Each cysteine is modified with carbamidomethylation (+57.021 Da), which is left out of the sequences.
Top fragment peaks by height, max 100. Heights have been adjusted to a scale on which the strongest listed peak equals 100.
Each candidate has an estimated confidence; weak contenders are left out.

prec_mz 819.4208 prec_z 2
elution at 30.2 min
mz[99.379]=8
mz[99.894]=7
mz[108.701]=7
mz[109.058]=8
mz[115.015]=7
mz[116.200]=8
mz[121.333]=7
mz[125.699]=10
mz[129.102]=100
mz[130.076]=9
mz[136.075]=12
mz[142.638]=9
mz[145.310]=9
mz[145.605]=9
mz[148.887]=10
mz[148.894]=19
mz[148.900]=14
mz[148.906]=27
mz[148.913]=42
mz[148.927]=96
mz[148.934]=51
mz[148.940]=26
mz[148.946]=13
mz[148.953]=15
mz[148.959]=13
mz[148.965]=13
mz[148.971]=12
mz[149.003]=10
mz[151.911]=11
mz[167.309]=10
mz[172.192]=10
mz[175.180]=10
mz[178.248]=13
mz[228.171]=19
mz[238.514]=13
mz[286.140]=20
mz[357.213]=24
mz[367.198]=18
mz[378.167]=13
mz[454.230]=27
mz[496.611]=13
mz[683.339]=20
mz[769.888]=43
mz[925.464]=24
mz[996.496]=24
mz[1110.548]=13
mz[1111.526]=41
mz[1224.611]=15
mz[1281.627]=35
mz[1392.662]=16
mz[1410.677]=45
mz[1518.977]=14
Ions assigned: [(367.198, "y3"), (454.230, "y4"), (683.339, "y6"), (925.464, "y8"), (996.496, "y9"), (1111.526, "y10"), (1224.611, "y11"), (1281.627, "y12"), (1410.677, "y13"), (769.888, "y14^2+"), (228.171, "b2"), (357.213, "b3"), (129.102, "y1-18"), (1392.662, "y13-18"), (286.140, "GLD internal"), (136.075, "Y immonium")]
Candidates: {"VKEGLDAELTQSGYK": "99%"}
Molecular formula: C71H116N18O26
Theoretical neutral mass: 1636.8308 Da
Intensity explained: 45%
Bond coverage: 10 of 14
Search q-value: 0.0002
Residues the ladder does not order: E8-L9, T10-Q11, G13-K15

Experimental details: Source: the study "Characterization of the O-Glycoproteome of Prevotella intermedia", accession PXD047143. The sample material stems from Prevotella intermedia ATCC 25611 = DSM 20706. Peptides were generated by digestion with trypsin. Run on Orbitrap Fusion Lumos.